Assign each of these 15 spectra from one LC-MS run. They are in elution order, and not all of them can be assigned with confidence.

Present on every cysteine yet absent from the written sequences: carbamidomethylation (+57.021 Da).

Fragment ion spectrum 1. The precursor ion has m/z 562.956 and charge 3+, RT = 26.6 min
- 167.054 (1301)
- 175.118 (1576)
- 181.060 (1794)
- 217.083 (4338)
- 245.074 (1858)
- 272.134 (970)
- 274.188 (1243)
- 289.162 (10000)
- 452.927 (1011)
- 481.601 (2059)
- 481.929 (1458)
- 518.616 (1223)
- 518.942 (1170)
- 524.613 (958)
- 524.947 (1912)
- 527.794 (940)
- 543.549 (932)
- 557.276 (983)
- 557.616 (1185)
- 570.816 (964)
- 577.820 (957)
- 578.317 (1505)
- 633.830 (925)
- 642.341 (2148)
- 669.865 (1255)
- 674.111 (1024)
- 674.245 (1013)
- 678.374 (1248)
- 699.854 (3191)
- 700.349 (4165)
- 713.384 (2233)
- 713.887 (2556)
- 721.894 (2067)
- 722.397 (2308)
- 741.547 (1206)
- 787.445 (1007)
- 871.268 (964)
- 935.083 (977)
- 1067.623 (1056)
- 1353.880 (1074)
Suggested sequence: DESGLNRK(+28.03)NIQDNR (confidence 40%)
Neutral mass: 1685.846 Da
Peak identities: 175.12 -> y1 | 217.08 -> a2 | 245.07 -> b2 | 272.13 -> y2-NH3 | 289.16 -> y2 | 481.60 -> y12+++ | 524.61 -> y13+++ | 527.79 -> y8-NH3++ | 557.28 -> prec-NH3+++ | 557.62 -> prec-NH3+++ isotope | 578.32 -> b10++ | 633.83 -> b11-NH3++ | 642.34 -> b11++ | 669.87 -> y11-NH3++ | 678.37 -> y11++ | 699.85 -> b12++ | 700.35 -> b12++ isotope | 713.38 -> y12-NH3++ | 713.89 -> y12-NH3++ isotope | 721.89 -> y12++ | 722.40 -> y12++ isotope

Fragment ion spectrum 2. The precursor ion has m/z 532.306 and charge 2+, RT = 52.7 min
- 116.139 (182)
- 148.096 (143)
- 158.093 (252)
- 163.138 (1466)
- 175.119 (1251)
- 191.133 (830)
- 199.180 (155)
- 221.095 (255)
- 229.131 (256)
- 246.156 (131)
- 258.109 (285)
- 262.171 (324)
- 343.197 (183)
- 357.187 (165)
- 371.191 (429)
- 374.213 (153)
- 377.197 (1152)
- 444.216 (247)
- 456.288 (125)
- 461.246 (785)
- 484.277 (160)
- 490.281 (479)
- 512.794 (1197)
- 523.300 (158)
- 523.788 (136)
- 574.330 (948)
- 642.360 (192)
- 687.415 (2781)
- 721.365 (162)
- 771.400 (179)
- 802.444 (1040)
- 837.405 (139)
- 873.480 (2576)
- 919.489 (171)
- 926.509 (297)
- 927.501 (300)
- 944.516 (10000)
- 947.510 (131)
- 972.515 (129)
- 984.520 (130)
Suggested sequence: (+32.06)-SAADLISQAR (confidence 90%)
Mods: a deuterated dimethyl label on the N-terminus | Neutral mass: 1062.597 Da | Residues the ladder does not order: none
Peak identities: 158.09 -> y1-NH3 | 163.14 -> a2 | 175.12 -> y1 | 191.13 -> b2 | 229.13 -> y2-NH3 | 246.16 -> y2 | 258.11 -> int. AAD | 262.17 -> b3 | 357.19 -> y3-NH3 | 371.19 -> int. AADL | 374.21 -> y3 | 377.20 -> b4 | 444.22 -> y4-NH3 | 461.25 -> y4 | 490.28 -> b5 | 523.30 -> prec-H2O++ | 523.79 -> prec-NH3++ | 574.33 -> y5 | 687.42 -> y6 | 802.44 -> y7 | 873.48 -> y8 | 926.51 -> y9-H2O | 944.52 -> y9

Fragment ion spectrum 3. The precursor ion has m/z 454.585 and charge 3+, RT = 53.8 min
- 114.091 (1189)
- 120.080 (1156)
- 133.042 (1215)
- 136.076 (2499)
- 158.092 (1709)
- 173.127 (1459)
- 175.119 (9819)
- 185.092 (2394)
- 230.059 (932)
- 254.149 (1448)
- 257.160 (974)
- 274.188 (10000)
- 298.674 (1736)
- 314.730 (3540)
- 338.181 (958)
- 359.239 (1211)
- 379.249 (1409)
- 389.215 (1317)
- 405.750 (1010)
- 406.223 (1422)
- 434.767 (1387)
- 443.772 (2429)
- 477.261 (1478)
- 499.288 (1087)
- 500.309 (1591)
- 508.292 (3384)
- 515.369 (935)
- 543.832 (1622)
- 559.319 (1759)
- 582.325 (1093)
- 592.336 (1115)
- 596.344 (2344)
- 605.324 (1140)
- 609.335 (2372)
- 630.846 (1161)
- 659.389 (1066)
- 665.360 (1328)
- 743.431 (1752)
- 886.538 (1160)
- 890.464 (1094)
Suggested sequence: TPNK(+28.03)IDLYDVR (confidence 85%)
Mods: dimethylation on K4 | Neutral mass: 1360.733 Da | Residues the ladder does not order: N3-D6, L7-Y8
Peak identities: 136.08 -> Y immonium | 158.09 -> y1-NH3 | 175.12 -> y1 | 257.16 -> y2-NH3 | 274.19 -> y2 | 389.22 -> y3 | 499.29 -> int. NK(+28.03)ID | 582.33 -> y9++ | 596.34 -> int. PNK(+28.03)ID | 630.85 -> y10++ | 665.36 -> y5

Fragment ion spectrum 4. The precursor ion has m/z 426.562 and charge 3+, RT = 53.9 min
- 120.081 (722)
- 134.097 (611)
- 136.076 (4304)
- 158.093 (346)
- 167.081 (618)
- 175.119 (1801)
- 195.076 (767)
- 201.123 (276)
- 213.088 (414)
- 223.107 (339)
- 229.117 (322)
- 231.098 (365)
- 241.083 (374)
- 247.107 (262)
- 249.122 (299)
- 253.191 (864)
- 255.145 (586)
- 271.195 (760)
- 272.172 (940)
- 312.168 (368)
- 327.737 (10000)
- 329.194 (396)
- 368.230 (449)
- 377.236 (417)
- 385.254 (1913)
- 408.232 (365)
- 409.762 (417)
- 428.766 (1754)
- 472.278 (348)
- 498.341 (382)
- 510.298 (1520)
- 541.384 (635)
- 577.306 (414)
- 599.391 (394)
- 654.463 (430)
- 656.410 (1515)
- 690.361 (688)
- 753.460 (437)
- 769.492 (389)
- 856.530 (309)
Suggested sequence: EEYSDLK(+28.03)LPR (confidence 90%)
Mods: dimethylation on K7 | Neutral mass: 1276.664 Da | Residues the ladder does not order: none
Peak identities: 136.08 -> Y immonium | 158.09 -> y1-NH3 | 175.12 -> y1 | 201.12 -> int. DL-CO | 229.12 -> int. DL | 231.10 -> a2 | 241.08 -> b2-H2O | 255.15 -> y2-NH3 | 271.20 -> y4++ | 272.17 -> y2 | 327.74 -> y5++ | 368.23 -> y3-NH3 | 385.25 -> y3 | 428.77 -> y7++ | 472.28 -> int. SDLK(+28.03) | 510.30 -> y8++ | 541.38 -> y4 | 654.46 -> y5 | 769.49 -> y6 | 856.53 -> y7

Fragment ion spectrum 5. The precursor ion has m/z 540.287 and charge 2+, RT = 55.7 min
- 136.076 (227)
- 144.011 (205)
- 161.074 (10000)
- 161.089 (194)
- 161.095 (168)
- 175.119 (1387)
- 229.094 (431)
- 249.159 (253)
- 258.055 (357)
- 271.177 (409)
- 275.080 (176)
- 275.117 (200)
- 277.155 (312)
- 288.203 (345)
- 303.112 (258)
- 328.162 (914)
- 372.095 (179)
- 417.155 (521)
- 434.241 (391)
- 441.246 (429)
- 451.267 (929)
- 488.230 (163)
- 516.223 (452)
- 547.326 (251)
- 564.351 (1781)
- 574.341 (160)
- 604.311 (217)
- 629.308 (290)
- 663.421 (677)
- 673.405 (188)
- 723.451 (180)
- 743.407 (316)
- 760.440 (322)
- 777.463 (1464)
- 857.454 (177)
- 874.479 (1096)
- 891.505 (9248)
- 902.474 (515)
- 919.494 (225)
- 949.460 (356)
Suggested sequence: (+28.03)-CNNVLYIR (confidence 90%)
Mods: dimethylation on the N-terminus | Neutral mass: 1078.559 Da | Residues the ladder does not order: none
Peak identities: 136.08 -> Y immonium | 161.07 -> a1 | 175.12 -> y1 | 229.09 -> int. NN | 249.16 -> int. LY-CO | 271.18 -> y2-NH3 | 275.12 -> a2 | 277.16 -> int. LY | 288.20 -> y2 | 303.11 -> b2 | 328.16 -> int. NNV | 417.16 -> b3 | 434.24 -> y3-NH3 | 441.25 -> int. NNVL | 451.27 -> y3 | 488.23 -> a4 | 516.22 -> b4 | 547.33 -> y4-NH3 | 564.35 -> y4 | 629.31 -> b5 | 663.42 -> y5 | 760.44 -> y6-NH3 | 777.46 -> y6 | 874.48 -> y7-NH3 | 891.51 -> y7

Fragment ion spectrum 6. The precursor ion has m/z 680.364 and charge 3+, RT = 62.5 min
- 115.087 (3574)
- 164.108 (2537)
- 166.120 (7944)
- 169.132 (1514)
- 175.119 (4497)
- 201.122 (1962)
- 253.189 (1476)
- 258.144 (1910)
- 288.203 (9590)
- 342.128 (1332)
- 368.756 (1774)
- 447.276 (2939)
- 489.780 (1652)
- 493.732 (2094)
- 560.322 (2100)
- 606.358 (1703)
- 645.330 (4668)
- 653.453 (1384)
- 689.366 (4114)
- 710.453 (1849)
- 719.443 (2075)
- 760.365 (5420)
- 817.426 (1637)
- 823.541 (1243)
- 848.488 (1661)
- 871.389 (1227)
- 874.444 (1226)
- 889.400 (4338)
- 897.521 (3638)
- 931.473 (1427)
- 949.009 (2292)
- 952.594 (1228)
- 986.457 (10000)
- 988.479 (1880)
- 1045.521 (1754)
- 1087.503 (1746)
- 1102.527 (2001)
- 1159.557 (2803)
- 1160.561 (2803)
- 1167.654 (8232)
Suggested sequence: (+28.03)-NILK(+28.03)QGIETPEDQNDLR (confidence 90%)
Mods: dimethylation on the N-terminus and dimethylation on K4 | Neutral mass: 2038.070 Da | Residues the ladder does not order: I2-G6, Q13-D15
Peak identities: 115.09 -> a1 | 175.12 -> y1 | 288.20 -> y2 | 342.13 -> int. PED | 493.73 -> y8++ | 645.33 -> y5 | 689.37 -> b12-NH3++ | 710.45 -> b6 | 760.37 -> y6 | 823.54 -> b7 | 871.39 -> y7-H2O | 889.40 -> y7 | 949.01 -> y16++ | 952.59 -> b8 | 986.46 -> y8 | 1087.50 -> y9

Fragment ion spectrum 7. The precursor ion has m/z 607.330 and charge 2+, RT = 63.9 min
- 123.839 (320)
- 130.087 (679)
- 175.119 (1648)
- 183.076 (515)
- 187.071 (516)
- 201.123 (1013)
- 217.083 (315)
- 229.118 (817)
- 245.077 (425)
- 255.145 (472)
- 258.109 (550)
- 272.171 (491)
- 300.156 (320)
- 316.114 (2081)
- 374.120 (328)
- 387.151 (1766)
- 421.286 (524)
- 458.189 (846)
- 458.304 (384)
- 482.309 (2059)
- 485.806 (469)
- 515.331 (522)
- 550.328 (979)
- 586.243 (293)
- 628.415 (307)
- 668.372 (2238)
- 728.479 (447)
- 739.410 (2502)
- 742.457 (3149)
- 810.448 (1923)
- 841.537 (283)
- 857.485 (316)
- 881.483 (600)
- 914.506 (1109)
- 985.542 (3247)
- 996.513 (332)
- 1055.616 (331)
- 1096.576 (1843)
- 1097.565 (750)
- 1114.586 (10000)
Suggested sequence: (+28.03)-AEAGDNLGALVR (confidence 90%)
Mods: dimethylation on the N-terminus | Neutral mass: 1212.645 Da | Residues the ladder does not order: A9-V11
Peak identities: 175.12 -> y1 | 201.12 -> a2 | 229.12 -> b2 | 258.11 -> int. EAG | 300.16 -> b3 | 458.30 -> y4 | 515.33 -> y5 | 586.24 -> b6 | 628.42 -> y6 | 742.46 -> y7 | 857.49 -> y8 | 914.51 -> y9 | 985.54 -> y10 | 1096.58 -> y11-H2O | 1097.57 -> y11-NH3 | 1114.59 -> y11

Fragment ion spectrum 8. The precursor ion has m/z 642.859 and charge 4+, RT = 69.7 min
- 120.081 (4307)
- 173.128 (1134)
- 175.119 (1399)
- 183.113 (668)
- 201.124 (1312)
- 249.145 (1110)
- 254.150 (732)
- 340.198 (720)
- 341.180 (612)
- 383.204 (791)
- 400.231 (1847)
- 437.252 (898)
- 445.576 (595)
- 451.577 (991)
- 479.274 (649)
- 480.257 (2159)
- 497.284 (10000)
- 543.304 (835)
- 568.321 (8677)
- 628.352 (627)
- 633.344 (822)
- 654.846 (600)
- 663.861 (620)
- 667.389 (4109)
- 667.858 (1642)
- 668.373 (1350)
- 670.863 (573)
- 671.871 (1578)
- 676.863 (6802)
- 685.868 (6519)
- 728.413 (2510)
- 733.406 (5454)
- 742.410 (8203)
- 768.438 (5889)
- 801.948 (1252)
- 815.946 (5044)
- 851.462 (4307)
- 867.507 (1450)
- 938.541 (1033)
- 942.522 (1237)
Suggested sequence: (+28.03)-GAGK(+28.03)EAAGK(+28.03)SSGPTSLFAVTVAPPGAR (confidence 40%)
Neutral mass: 2567.407 Da
Peak identities: 120.08 -> F immonium | 173.13 -> int. SL-CO | 175.12 -> y1 | 183.11 -> int. SL-H2O | 201.12 -> int. SL | 249.15 -> y5++ | 341.18 -> b8-NH3++ | 383.20 -> y4-NH3 | 400.23 -> y4 | 480.26 -> y5-NH3 | 497.28 -> y5 | 543.30 -> b12++ | 568.32 -> y6 | 633.34 -> b14-H2O++ | 667.39 -> y7 | 676.86 -> b15-H2O++ | 685.87 -> b15++ | 733.41 -> b16-H2O++ | 742.41 -> b16++ | 768.44 -> y8 | 815.95 -> b17++ | 851.46 -> b18++ | 867.51 -> y9 | 938.54 -> y10 | 942.52 -> b20-H2O++

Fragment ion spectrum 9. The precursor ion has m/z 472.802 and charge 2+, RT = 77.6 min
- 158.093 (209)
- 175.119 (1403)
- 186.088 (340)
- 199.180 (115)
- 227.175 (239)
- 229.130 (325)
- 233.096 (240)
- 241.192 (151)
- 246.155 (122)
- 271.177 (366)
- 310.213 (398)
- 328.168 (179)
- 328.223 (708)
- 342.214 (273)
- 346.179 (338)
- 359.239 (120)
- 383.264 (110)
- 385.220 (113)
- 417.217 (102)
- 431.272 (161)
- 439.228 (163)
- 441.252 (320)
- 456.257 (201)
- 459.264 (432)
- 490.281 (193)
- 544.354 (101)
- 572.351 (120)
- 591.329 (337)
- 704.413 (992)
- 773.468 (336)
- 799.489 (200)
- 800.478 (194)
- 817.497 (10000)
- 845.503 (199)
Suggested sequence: (+28.03)-VLLTMIAR (confidence 90%)
Mods: dimethylation on the N-terminus | Neutral mass: 943.589 Da | Residues the ladder does not order: none
Peak identities: 158.09 -> y1-NH3 | 175.12 -> y1 | 199.18 -> int. LL-CO | 227.18 -> int. LL | 229.13 -> y2-NH3 | 233.10 -> int. TM | 241.19 -> b2 | 246.16 -> y2 | 310.21 -> int. LLT-H2O | 328.17 -> int. LTM-H2O | 328.22 -> int. LLT | 342.21 -> y3-NH3 | 346.18 -> int. LTM | 359.24 -> y3 | 417.22 -> int. TMIA | 459.26 -> int. LLTM | 490.28 -> y4 | 591.33 -> y5 | 704.41 -> y6 | 799.49 -> y7-H2O | 800.48 -> y7-NH3 | 817.50 -> y7

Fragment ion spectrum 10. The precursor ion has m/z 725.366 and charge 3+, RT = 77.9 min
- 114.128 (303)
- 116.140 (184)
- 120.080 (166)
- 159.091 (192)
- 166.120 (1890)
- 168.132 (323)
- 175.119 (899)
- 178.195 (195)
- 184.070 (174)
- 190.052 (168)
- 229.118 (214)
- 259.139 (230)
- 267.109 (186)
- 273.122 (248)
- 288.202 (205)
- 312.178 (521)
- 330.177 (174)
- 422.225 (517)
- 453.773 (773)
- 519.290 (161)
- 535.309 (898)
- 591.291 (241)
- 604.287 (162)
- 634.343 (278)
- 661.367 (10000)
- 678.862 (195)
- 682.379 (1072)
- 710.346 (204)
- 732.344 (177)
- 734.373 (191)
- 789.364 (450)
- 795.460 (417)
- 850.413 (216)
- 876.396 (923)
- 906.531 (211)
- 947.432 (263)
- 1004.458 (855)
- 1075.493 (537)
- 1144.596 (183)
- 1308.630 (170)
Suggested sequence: (+32.06)-YVELFLNSTAGASGGAYEHR (confidence 40%)
Neutral mass: 2173.076 Da
Peak identities: 120.08 -> F immonium | 168.13 -> a1 | 175.12 -> y1 | 273.12 -> int. GASG | 312.18 -> y2 | 604.29 -> y4 | 732.34 -> y6 | 789.36 -> y7 | 876.40 -> y8 | 947.43 -> y9 | 1004.46 -> y10 | 1075.49 -> y11

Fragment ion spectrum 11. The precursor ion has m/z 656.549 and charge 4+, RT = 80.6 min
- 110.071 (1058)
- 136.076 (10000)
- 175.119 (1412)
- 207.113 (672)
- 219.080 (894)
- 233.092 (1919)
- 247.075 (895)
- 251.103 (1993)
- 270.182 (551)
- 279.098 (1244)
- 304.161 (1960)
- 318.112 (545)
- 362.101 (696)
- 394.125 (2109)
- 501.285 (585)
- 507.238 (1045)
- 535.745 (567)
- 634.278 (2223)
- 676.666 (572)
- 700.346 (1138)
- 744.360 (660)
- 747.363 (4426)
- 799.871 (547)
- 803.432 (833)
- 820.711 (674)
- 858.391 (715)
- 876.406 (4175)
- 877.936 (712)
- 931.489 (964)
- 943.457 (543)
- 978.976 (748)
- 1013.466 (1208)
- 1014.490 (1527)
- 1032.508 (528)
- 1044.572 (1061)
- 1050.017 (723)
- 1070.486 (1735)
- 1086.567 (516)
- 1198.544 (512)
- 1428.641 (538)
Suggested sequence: YDDMAAAMK(+28.03)AVTEQGHELSNEER (confidence 90%)
Mods: dimethylation on K9 | Neutral mass: 2622.167 Da | Residues the ladder does not order: A10-V11, T12-E13, S19-E21
Peak identities: 110.07 -> H immonium | 136.08 -> Y immonium | 175.12 -> y1 | 219.08 -> int. DM-CO | 247.08 -> int. DM | 251.10 -> a2 | 279.10 -> b2 | 304.16 -> y2 | 318.11 -> int. DMA | 362.10 -> int. DDM | 394.13 -> b3 | 507.24 -> y8++ | 535.75 -> y9++ | 634.28 -> y5 | 676.67 -> y18+++ | 700.35 -> y19+++ | 747.36 -> y6 | 799.87 -> y14++ | 820.71 -> y22+++ | 858.39 -> y7-H2O | 876.41 -> y7 | 877.94 -> y15++ | 943.46 -> y16++ | 978.98 -> y17++ | 1013.47 -> y8 | 1014.49 -> y18++ | 1050.02 -> y19++ | 1070.49 -> y9 | 1198.54 -> y10 | 1428.64 -> y12

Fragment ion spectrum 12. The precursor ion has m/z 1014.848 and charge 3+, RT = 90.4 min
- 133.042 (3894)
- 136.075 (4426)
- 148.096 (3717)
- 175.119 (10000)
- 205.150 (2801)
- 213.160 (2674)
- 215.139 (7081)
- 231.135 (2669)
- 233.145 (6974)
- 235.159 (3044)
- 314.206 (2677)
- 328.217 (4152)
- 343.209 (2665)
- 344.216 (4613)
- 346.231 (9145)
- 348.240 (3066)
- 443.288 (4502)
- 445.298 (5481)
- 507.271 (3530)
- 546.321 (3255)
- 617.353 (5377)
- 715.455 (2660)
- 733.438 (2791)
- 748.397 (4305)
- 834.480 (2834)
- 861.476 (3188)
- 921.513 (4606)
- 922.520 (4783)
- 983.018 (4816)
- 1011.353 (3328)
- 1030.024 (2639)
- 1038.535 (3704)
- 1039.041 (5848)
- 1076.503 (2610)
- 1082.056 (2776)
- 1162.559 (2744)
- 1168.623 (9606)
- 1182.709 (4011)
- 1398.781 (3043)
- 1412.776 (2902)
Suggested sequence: (+32.06)-TTIVICCSPSSYNESETK(+32.06)STLLFGQR (confidence 40%)
Neutral mass: 3041.522 Da
Peak identities: 133.04 -> C(cam) immonium | 136.08 -> Y immonium | 175.12 -> y1 | 235.16 -> b2 | 314.21 -> int. TIV | 348.24 -> b3 | 507.27 -> y4 | 733.44 -> y6 | 834.48 -> y7 | 921.51 -> y8 | 922.52 -> y8 isotope | 1030.02 -> y18-NH3++ | 1038.54 -> y18++ | 1039.04 -> y18++ isotope | 1082.06 -> y19++ | 1182.71 -> y10 | 1398.78 -> y12

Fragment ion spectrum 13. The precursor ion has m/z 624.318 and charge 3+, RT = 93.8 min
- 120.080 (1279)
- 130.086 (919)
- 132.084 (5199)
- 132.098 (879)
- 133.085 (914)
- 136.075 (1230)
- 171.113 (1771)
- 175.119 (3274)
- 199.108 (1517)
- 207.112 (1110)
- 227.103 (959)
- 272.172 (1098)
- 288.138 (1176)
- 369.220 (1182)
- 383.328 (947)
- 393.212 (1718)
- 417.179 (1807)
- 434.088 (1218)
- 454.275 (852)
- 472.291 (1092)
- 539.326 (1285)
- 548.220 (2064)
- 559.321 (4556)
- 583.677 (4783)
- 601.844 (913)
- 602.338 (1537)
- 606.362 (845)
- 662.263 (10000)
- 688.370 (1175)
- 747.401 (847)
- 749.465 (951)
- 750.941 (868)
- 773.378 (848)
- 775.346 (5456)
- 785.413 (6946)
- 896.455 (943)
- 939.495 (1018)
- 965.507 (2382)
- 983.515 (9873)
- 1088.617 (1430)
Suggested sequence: (+28.03)-MQEMNLLPTPESPVTR (confidence 90%)
Mods: dimethylation on the N-terminus | Neutral mass: 1869.932 Da | Residues the ladder does not order: M1-Q2, P8-T9, P13-T15
Peak identities: 132.08 -> a1 | 171.11 -> int. PT-CO | 175.12 -> y1 | 199.11 -> int. PT | 227.10 -> int. PE | 288.14 -> b2 | 393.21 -> y7++ | 417.18 -> b3 | 454.28 -> y4-H2O | 472.29 -> y4 | 548.22 -> b4 | 559.32 -> y5 | 662.26 -> b5 | 688.37 -> y6 | 775.35 -> b6 | 785.41 -> y7 | 965.51 -> y9-H2O | 983.52 -> y9

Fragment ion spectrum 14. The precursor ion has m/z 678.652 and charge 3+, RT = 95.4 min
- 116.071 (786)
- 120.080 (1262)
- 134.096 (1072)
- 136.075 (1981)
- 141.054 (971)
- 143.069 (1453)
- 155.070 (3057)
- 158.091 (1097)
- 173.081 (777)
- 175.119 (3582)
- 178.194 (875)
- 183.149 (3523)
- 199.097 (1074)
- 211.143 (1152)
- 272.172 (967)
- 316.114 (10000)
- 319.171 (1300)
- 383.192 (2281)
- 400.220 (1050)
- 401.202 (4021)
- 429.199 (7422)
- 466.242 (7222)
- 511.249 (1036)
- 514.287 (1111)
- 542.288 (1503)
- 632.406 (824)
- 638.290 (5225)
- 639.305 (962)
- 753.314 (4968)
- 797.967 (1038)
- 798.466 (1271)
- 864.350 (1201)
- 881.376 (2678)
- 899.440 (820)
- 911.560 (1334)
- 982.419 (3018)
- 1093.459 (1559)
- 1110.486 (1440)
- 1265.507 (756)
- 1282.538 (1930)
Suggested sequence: no reliable match
Neutral mass: 2032.934 Da

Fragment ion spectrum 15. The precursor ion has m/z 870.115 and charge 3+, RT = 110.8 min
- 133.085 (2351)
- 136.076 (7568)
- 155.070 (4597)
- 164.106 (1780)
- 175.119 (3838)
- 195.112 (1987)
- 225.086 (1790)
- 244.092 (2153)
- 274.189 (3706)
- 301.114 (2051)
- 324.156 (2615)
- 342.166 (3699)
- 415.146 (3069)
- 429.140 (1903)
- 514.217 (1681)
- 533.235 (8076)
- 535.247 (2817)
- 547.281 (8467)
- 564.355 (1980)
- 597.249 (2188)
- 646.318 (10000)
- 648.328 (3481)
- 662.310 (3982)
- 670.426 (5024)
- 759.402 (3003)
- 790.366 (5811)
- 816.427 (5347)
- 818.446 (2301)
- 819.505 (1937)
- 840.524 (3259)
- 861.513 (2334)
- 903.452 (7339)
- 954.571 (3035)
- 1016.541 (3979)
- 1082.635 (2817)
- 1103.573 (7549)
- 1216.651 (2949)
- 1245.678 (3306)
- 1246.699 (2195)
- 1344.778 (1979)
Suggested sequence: (+28.03)-NDFQLIGIQDGYLSLLQDSGEVR (confidence 90%)
Mods: dimethylation on the N-terminus | Neutral mass: 2607.323 Da | Residues the ladder does not order: N1-Q4, I8-Y12, S19-E21
Peak identities: 136.08 -> Y immonium | 175.12 -> y1 | 244.09 -> int. QD | 274.19 -> y2 | 301.11 -> int. QDG | 533.24 -> b4 | 547.28 -> y5 | 646.32 -> b5 | 662.31 -> y6 | 759.40 -> b6 | 790.37 -> y7 | 816.43 -> b7 | 903.45 -> y8 | 1016.54 -> y9 | 1103.57 -> y10 | 1216.65 -> y11

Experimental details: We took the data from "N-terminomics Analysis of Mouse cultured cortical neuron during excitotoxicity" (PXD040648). Organism: Mus musculus. The study asks which neuronal proteins are proteolytically processed during glutamate-induced excitotoxicity, using N-terminomics (TAILS) on cultured mouse cortical neurons. Untreated neurons and neurons treated with 100 µM glutamate, with or without 20 µM calpeptin, for 30 or 240 min were differentially dimethyl-labelled and combined 1:1, in three biological replicates. These runs appear to be fractions of a calpeptin plus glutamate, 240 min, replicate 3 mix. RIPA lysates, acetone precipitation, reduction/alkylation, light/heavy formaldehyde dimethylation, 1:1 mixing, trypsin digestion, polyglycerol-aldehyde negative selection of N-terminal peptides (TAILS), SDB-RPS desalting, fractionation, LC-MS/MS on LTQ-Orbitrap. Enzyme: trypsin. Fragmentation by HCD; spectra measured on LTQ Orbitrap.